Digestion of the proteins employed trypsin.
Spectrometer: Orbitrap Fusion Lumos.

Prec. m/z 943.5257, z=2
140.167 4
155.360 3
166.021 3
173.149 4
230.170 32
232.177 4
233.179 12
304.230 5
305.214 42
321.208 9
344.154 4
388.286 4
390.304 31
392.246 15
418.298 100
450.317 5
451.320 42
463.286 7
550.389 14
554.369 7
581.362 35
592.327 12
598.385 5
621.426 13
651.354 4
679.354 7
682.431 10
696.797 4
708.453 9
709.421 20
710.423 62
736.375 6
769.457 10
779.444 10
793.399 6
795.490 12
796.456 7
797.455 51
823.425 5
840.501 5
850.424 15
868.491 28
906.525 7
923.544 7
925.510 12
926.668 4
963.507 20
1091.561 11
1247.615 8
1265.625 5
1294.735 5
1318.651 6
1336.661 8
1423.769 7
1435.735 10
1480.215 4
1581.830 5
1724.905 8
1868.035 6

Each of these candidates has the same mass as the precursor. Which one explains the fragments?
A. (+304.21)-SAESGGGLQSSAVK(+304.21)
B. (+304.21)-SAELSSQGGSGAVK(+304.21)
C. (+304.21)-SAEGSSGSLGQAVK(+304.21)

The answer is (+304.21)-SAESGGGLQSSAVK(+304.21), option A. Tally of matched b and y ions: 20 for A, 11 for B and 13 for C.

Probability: 99%
Fragment ions:
y1: 451.320
y2: 550.389
y3: 621.426
y4: 708.453
y5: 795.490
y6: 923.544
y11: 1294.735
y12: 1423.769
b1: 392.246
b2: 463.286
b3: 592.327
b4: 679.354
b5: 736.375
b6: 793.399
b7: 850.424
b8: 963.507
b9: 1091.561
b11: 1265.625
b12: 1336.661
b13: 1435.735
y6-NH3: 906.525
b11-H2O: 1247.615
b12-H2O: 1318.651
intact tag: 305.214